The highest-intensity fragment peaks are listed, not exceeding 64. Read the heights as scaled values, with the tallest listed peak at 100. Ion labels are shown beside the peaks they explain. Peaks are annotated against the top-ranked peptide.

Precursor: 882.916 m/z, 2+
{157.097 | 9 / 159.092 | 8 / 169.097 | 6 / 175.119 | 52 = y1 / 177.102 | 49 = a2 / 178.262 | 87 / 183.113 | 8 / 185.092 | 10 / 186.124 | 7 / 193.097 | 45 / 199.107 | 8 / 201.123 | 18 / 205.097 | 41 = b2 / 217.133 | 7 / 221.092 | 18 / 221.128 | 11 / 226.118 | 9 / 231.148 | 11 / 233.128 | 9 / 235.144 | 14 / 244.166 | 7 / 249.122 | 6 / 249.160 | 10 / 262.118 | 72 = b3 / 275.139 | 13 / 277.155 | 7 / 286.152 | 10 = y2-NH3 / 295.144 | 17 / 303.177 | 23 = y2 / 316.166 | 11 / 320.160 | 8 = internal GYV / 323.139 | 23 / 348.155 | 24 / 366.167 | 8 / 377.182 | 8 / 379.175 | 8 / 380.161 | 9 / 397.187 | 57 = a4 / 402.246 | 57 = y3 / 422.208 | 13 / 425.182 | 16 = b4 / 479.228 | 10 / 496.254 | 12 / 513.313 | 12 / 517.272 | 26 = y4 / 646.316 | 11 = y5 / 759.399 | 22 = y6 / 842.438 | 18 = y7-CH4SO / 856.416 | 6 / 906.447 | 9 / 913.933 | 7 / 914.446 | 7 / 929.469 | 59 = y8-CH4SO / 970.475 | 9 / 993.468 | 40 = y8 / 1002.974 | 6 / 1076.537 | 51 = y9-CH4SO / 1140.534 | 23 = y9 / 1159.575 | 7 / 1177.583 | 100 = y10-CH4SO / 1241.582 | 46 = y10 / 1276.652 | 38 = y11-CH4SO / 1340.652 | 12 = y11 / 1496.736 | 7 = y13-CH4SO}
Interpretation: GFGYVTFSM(+15.99)LEDVQR
Probability: 99%
Theoretical neutral mass: 1763.8189 Da; Explained intensity: 61%; Bonds covered: 12 of 14; Protein match: RNA-binding protein 28 (RBM28, Q9NW13); Location: 46-60; Organism: Homo sapiens; Neutral mass: 1763.817 Da; Order not shown by the fragments: G1-F2, S8-M9

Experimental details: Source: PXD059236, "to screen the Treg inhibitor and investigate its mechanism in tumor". Species sampled: Homo sapiens. The study repurposes the cardiac glycoside Lanatoside C (Lac) as an inhibitor of the FOXP3/RUNX1 complex in regulatory T cells. Lac causes proteasomal degradation of RUNX1. To find the E3 ligase responsible, HEK293T cells expressing tagged RUNX1 were treated with MG132 and Lac, and RUNX1 immunoprecipitates (with IgG control) were analysed by IP-MS in three biological replicates. The sample: strain: HEK293T expressing RUNX1-Clu-Myc; genotype: overexpression of RUNX1-Clu-Myc; treatment: MG132 then Lanatoside C; dose: MG132 5 µM; time: MG132 1 h, then Lanatoside C 6 h. The digesting enzyme was trypsin. Precursors were fragmented using HCD; instrument: Orbitrap Fusion Lumos.